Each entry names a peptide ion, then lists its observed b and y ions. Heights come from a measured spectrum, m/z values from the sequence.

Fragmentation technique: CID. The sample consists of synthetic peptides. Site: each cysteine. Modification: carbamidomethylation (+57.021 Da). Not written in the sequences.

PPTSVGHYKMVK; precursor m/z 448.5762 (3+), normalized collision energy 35
147.113|3.9% y1+
189.114|0.5% y3++
195.113|1.0% b2+
246.181|2.6% y2+
253.162|0.2% y4++
296.160|0.7% b3+
334.694|6.5% y5++
338.674|13.3% b7++
377.222|1.9% y3+
383.193|1.2% b4+
403.223|3.4% y6++
420.206|5.3% b8++
431.734|6.6% y7++
481.268|2.2% y8++
482.261|2.3% b5+
484.253|4.6% b9++
505.317|4.0% y4+
524.784|3.3% y9++
539.282|5.0% b6+
549.774|12.5% b10++
575.308|7.6% y10++
599.308|45.0% b11++
623.834|100.0% y11++
668.380|12.3% y5+
676.341|8.5% b7+
805.439|0.5% y6+
839.405|1.4% b8+
862.460|1.6% y7+
961.529|0.4% y8+
967.500|0.1% b9+
1048.561|0.8% y9+

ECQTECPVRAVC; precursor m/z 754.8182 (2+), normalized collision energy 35
278.117|5.4% y2+
290.081|2.7% b2+
349.154|3.4% y3+
351.192|0.3% y6++
418.139|1.7% b3+
431.207|0.4% y7++
505.255|43.5% y4+
519.187|5.0% b4+
546.252|0.6% y9++
580.745|2.5% b9++
604.324|2.2% y5+
610.282|4.1% y10++
616.263|39.5% b10++
648.229|13.1% b5+
665.798|100.0% b11++
690.297|3.9% y11++
701.376|51.5% y6+
808.260|8.9% b6+
861.407|42.6% y7+
905.313|0.5% b7+
990.450|8.0% y8+
1004.381|17.2% b8+
1091.497|8.4% y9+
1160.482|10.1% b9+
1219.556|4.7% y10+
1231.519|12.4% b10+
1330.588|33.1% b11+
1379.586|0.2% y11+

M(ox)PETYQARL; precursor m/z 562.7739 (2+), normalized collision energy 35
244.153|0.1% y4++
245.095|31.3% b2+
288.203|19.4% y2+
325.685|1.0% y5++
359.240|58.4% y3+
374.138|28.6% b3+
376.208|1.8% y6++
440.730|1.4% y7++
475.186|19.3% b4+
487.299|69.7% y4+
489.256|43.1% y8++
497.227|89.1% b8++
638.249|6.8% b5+
650.362|68.9% y5+
751.410|100.0% y6+
766.308|8.3% b6+
837.345|6.6% b7+
880.452|73.2% y7+
977.505|18.3% y8+
993.446|0.6% b8+

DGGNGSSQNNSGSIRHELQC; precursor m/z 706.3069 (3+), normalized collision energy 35
230.077|2.1% b3+
307.107|2.2% y2+
343.650|0.1% y5++
344.120|5.0% b4+
401.142|2.9% b5+
420.191|1.1% y3+
478.243|1.8% y7++
488.174|1.9% b6+
521.759|2.0% y8++
549.234|1.9% y4+
550.269|5.1% y9++
575.206|3.2% b7+
593.785|5.7% y10++
650.807|16.6% y11++
686.293|13.2% y5+
716.314|1.1% b15++
771.858|27.4% y13++
784.843|4.1% b16++
815.374|85.7% y14++
817.307|3.9% b9+
842.394|2.9% y6+
849.365|7.2% b17++
858.890|52.5% y15++
887.400|100.0% y16++
905.907|7.1% b18++
931.350|1.6% b10+
944.422|15.6% y17++
955.478|5.3% y7+
969.936|26.8% b19++
972.932|4.4% y18++
1001.443|0.8% y19++
1018.382|1.0% b11+
1042.510|0.5% y8+
1099.531|1.0% y9+
1162.436|0.2% b13+
1186.563|0.3% y10+
1275.520|0.1% b14+
1300.606|0.2% y11+

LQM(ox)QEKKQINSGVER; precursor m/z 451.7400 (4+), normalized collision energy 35
152.584|0.2% y2++
175.119|4.8% y1+
202.119|1.6% y3++
230.629|0.5% y4++
242.150|10.2% b2+
274.145|3.7% y5++
301.497|0.2% b7+++
304.162|15.0% y2+
331.167|0.9% y6++
344.183|0.3% b8+++
344.193|0.3% y9+++
381.878|0.9% b9+++
386.891|1.8% y10+++
387.694|2.3% b6++
387.709|2.3% y7++
389.185|1.0% b3+
403.230|13.4% y3+
419.892|5.4% b10+++
429.905|2.3% y11+++
451.738|0.1% y8++
451.742|0.1% b7++
460.251|15.7% y4+
467.910|3.2% b12+++
472.592|1.3% y12+++
500.933|14.4% b13+++
515.771|20.0% b8++
515.786|20.0% y9++
517.244|2.2% b4+
521.603|100.0% y13+++
543.947|4.3% b14+++
547.283|25.7% y5+
564.290|92.0% y14+++
572.313|7.6% b9++
579.833|1.4% y10++
629.335|5.4% b10++
644.354|2.5% y11++
646.286|2.0% b5+
661.326|5.3% y6+
672.851|1.3% b11++
701.361|6.2% b12++
708.384|1.0% y12++
750.896|1.4% b13++
774.381|1.0% b6+
774.410|1.0% y7+
781.901|0.1% y13++
902.469|0.9% y8+
902.476|0.9% b7+
1030.535|0.1% b8+
1030.564|0.1% y9+
1143.619|0.1% b9+

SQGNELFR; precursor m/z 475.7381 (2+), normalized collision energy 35
175.119|5.0% y1+
216.098|31.1% b2+
273.119|2.1% b3+
282.661|0.1% y4++
322.187|13.1% y2+
339.682|0.4% y5++
368.193|0.1% y6++
387.162|2.7% b4+
432.222|6.4% y7++
435.271|11.0% y3+
516.205|3.8% b5+
564.314|6.5% y4+
629.289|2.6% b6+
678.357|6.0% y5+
735.378|100.0% y6+
776.357|2.7% b7+
863.437|0.1% y7+

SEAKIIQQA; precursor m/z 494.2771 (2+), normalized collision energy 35
208.611|0.1% b4++
217.082|20.1% b2+
218.114|23.0% y2+
265.153|0.4% b5++
288.119|5.6% b3+
321.695|0.2% b6++
346.172|27.6% y3+
350.721|0.1% y6++
385.724|10.1% b7++
386.240|3.0% y7++
416.214|9.9% b4+
449.753|100.0% b8++
459.256|14.1% y4+
529.298|12.8% b5+
572.340|9.1% y5+
642.382|60.1% b6+
700.435|7.4% y6+
770.441|65.5% b7+
771.472|52.6% y7+
898.499|1.2% b8+
900.515|0.1% y8+

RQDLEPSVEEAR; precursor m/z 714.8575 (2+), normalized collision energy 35
246.156|40.7% y2+
285.167|7.6% b2+
370.190|0.4% b6++
375.199|17.3% y3+
394.201|0.6% y7++
400.194|74.6% b3+
463.241|0.3% b8++
504.241|2.9% y4+
513.278|12.2% b4+
515.264|0.3% y9++
527.762|2.5% b9++
592.283|1.4% b10++
603.310|1.9% y5+
627.802|2.1% b11++
636.807|0.8% y11++
642.321|86.9% b5+
690.342|2.4% y6+
739.373|1.6% b6+
787.394|100.0% y7+
826.405|6.0% b7+
916.437|12.4% y8+
925.474|14.6% b8+
1029.521|99.5% y9+
1054.516|37.2% b9+
1144.548|12.7% y10+
1183.559|80.2% b10+
1254.596|19.5% b11+
1272.607|17.2% y11+